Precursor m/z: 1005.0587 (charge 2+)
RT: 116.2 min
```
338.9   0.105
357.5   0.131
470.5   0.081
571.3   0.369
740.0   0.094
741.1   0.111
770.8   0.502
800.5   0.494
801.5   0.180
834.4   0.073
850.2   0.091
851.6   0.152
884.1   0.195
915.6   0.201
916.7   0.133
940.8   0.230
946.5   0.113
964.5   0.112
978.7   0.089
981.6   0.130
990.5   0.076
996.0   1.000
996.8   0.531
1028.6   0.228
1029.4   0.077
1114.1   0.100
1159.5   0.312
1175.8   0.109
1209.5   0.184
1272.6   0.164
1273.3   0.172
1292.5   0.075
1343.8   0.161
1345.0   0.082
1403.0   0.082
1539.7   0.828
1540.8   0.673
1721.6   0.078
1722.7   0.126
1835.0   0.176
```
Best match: ELNIPVALMLDTKGPEIR [near certain, 99%]
Mods: none; Chemical formula: C89H153N23O27S; Calculated monoisotopic mass: 2008.1027 Da; Precursor mass error: +0.1 ppm; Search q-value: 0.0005; Protein match: Pyruvate kinase (pyk, A0A4P9C721); Residues: 56-73
What each peak is: 996.0 is prec-H2O 2+, 1539.7 is y14, 1540.8 is y14 M+1, 770.8 is y14 2+, 800.5 is y7, 571.3 is y5, 1159.5 is y10, 940.8 is y17 2+, 1028.6 is y9, 915.6 is y8, 884.1 is y16 2+, 1209.5 is b11, 801.5 is y7 M+1, 1835.0 is b17, 1272.6 is y11, 1343.8 is y12, 916.7 is y8 M+1, 981.6 is b9, 964.5 is b9-NH3, 850.2 is b8, 1345.0 is y12 M+1, 470.5 is b4, 1721.6 is b16, 1029.4 is y9 M+1, 1292.5 is b12-H2O

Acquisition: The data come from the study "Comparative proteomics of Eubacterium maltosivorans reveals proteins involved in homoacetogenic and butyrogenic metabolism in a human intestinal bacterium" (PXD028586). Sample: Eubacterium maltosivorans. The sample: material: cells; time: late exponential phase. The proteins underwent trypsin digestion. Instrument: LTQ Orbitrap, CID. The fragment scans are low resolution (about ±0.5 m/z).